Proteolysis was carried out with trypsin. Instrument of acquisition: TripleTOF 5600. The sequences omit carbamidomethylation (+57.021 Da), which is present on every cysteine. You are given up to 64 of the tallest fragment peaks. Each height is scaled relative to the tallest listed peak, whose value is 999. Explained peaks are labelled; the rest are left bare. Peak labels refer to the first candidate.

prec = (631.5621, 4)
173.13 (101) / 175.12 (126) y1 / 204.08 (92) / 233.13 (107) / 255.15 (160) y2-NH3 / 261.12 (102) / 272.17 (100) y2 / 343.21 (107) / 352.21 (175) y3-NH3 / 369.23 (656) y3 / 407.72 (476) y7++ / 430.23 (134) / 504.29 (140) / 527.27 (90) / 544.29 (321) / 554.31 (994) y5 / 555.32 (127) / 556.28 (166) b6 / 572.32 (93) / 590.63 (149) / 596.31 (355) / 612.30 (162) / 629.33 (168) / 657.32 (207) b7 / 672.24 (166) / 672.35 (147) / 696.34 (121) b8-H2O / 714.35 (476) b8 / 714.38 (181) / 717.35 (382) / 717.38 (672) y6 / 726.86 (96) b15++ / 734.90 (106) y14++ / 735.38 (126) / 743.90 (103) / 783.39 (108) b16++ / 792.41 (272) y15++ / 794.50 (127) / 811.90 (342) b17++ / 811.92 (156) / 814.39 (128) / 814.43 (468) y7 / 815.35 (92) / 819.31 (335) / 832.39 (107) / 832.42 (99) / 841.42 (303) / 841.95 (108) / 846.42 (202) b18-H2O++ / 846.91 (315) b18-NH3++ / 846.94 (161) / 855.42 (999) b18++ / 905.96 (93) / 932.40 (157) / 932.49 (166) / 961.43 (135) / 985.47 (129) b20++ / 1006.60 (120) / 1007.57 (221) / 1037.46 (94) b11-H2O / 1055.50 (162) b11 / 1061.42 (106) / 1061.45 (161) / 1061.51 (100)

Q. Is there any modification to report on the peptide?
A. No modification to report.

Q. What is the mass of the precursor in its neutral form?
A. 2522.219 Da = 4 × (m/z − 1.00728).

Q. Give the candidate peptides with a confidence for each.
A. RPSGTGTGPEDGRPSLGSPYGQPPR
Match probability: 0.99

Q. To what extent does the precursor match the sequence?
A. Using the theoretical m/z of 631.5638, one obtains an error of -2.7 ppm.

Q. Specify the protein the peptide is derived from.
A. PDZ and LIM domain protein 4 (PDLIM4, P50479), residues 118 to 142.

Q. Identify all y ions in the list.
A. y1, y2, y3, y5, y6, y7, y14 and y15.

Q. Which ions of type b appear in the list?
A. b6, b7, b8, b11, b15, b16, b17, b18 and b20.